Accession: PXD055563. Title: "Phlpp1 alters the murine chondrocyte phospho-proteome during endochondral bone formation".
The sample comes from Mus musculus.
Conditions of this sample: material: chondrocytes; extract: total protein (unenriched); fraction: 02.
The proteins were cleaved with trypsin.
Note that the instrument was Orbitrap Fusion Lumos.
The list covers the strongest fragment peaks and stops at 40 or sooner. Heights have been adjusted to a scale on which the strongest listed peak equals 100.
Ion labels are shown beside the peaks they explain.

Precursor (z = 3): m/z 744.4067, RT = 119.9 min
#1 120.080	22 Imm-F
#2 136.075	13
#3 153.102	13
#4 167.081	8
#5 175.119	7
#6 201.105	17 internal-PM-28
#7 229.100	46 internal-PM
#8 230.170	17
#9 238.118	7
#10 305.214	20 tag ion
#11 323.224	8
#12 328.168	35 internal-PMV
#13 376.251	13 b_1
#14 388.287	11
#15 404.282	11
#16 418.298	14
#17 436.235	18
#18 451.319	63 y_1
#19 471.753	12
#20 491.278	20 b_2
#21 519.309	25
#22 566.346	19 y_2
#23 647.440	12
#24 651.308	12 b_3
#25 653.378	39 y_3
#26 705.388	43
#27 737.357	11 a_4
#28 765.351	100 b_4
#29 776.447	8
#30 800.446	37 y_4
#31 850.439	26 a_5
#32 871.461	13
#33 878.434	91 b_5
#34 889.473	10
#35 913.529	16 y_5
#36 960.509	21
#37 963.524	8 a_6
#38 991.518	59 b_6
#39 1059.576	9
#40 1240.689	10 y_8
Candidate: [+304.2071]-ADC[+57.0215]NLLPMVIFSDK[+304.2071]
Confidence: very high
Modified residues: a TMTpro tag on the N-terminus, carbamidomethylation on C3 and a TMTpro tag on K14; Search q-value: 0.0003